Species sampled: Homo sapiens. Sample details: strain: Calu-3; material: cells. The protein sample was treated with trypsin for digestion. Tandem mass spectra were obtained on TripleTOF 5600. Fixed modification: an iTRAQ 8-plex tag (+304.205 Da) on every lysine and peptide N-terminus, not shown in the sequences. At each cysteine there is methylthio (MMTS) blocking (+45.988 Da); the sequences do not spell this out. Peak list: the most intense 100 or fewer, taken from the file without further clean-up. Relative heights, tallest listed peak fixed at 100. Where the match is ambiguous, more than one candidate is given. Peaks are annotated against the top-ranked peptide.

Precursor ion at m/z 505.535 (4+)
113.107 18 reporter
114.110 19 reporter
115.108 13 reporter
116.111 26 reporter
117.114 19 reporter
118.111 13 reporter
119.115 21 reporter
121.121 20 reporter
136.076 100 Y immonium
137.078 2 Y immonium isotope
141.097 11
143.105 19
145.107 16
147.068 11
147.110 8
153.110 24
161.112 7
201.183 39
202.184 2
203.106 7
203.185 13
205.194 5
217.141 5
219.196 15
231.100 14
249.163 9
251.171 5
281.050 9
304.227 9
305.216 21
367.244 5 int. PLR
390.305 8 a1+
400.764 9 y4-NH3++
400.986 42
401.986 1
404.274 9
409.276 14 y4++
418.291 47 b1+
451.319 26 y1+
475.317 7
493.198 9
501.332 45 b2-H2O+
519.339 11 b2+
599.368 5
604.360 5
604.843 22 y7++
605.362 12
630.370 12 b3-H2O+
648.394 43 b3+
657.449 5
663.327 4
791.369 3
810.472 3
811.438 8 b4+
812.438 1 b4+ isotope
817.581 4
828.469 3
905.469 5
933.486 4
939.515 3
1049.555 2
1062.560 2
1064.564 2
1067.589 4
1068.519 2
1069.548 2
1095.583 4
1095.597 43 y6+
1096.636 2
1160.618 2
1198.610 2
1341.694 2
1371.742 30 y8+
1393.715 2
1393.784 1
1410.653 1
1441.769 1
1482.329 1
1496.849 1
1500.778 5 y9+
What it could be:
1) ITEYLCEPLRK (near certain, 99%)
Calculated mass: 2018.1154 Da
Cleavages seen: 7 of 10
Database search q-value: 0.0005
Residues the ladder does not order: C6-E7, P8-R10